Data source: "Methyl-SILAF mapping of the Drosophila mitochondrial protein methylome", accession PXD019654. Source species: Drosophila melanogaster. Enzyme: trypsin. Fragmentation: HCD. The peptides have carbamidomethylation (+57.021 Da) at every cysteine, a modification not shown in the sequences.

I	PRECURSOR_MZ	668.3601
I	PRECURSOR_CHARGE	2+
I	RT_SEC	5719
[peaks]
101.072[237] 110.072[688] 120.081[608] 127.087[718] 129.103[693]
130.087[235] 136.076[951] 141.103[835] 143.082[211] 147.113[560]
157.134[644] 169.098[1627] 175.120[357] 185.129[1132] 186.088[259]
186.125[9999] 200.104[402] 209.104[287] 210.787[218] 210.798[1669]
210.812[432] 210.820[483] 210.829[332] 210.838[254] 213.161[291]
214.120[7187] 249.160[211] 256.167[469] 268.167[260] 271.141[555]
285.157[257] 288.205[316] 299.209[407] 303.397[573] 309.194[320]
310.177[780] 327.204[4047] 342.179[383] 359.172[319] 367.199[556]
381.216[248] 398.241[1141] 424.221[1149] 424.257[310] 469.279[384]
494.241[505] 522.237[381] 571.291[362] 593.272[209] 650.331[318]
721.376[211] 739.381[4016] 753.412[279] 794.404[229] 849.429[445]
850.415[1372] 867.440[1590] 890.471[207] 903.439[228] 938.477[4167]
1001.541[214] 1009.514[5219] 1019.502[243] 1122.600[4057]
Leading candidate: NVLAAQAPFGGYK
Reliability: 0.99
Mods: none; Formula: C62H94N16O17; Calculated mass: 1334.6983 Da; Precursor error: +5.5 ppm; Matched intensity: 84%; Cleavages seen: 10 of 12; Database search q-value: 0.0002; Neutral mass: 1334.706 Da; Specificity: one end was not made by the enzyme
Fragment ions:
ion	m/z
imm Q	101.072
imm F	120.081
y1-H2O	129.103
y1-NH3	130.087
imm Y	136.076
int(AP-CO)	141.103
int(AA)	143.082
y1	147.113
int(LA-CO)	157.134
int(AP)	169.098
int(LA)	185.129
a2	186.125
int(AQ)	200.104
int(VL)	213.161
b2	214.120
int(LAA)	256.167
int(AAQ)	271.141
a3	299.209
b3-H2O	309.194
y2	310.177
b3	327.204
int(AAQA)	342.179
int(PFGG)	359.172
y3	367.199
b4-NH3	381.216
b4	398.241
y4	424.221
b5	469.279
int(PFGGY)	522.237
y5	571.291
y7	739.381
y8-NH3	850.415
y8	867.440
y9	938.477
y10	1009.514
y11	1122.600